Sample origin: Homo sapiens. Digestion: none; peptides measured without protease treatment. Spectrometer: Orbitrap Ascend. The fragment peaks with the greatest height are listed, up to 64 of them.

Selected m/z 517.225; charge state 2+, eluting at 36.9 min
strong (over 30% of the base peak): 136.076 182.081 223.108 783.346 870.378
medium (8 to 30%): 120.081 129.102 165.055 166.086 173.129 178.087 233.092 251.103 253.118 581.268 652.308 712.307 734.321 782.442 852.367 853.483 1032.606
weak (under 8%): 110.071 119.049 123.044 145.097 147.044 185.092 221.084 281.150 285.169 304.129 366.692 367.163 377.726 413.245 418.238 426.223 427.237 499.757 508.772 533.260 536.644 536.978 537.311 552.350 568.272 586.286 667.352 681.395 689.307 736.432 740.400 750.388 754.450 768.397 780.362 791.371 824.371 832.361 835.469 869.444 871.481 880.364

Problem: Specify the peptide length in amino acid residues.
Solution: Residues: 8.

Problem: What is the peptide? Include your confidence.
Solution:
- YSAMRDQY 99%

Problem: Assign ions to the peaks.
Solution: 182.081 (y1) | 581.268 (y4) | 712.307 (y5) | 783.346 (y6) | 870.378 (y7) | 251.103 (b2) | 852.367 (b7) | 233.092 (b2-H2O) | 304.129 (b3-H2O) | 223.108 (a2) | 824.371 (a7) | 136.076 (Y immonium)

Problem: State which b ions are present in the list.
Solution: b2 and b7.